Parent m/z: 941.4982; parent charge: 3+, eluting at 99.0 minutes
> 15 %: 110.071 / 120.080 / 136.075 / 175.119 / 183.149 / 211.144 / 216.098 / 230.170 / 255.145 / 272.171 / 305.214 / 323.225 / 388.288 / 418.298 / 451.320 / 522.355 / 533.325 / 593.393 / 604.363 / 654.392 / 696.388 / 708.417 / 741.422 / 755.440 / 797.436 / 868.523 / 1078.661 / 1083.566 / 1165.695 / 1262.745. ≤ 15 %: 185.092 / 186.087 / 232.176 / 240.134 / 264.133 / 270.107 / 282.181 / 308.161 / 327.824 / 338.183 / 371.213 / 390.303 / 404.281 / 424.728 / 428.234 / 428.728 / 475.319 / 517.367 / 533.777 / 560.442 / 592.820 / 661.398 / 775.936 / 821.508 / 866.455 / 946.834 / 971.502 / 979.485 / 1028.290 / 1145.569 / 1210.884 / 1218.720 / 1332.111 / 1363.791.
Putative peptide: [+304.2071]-LDYTSSSSEANTPSPILTPALTPR, 0.99
Formula: C117[13C]7H201N29[15N]2O43
Share of listed intensity explained: 42%
Bonds covered: 15 of 23
Protein match: Pleckstrin homology domain-containing family H member 2 (Plekhh2, Q8C115)
Protein positions: 392-415
Precursor neutral mass: 2821.473 Da
Residues the ladder does not order: E9-N11, P15-I16, P19-T22
Annotated peaks:
y1 175.119
y2 272.171
y6 654.392
y7 755.440
y8 868.523
y10 1078.661
y11 1165.695
y12 1262.745
y13 1363.791
b1 418.298
b2 533.325
b3 696.388
b4 797.436
b6 971.502
b8 1145.569
y2-NH3 255.145
b5-H2O 866.455
a1 390.303
internal PAL 282.181
imm(Y) 136.075
tag ion 305.214

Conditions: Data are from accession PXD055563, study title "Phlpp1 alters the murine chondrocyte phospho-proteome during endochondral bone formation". Species of origin: Mus musculus. Recorded for this sample: material: chondrocytes; extract: total protein (unenriched); fraction: 05. Enzymatic digestion was performed using trypsin. MS instrument: Orbitrap Fusion Lumos.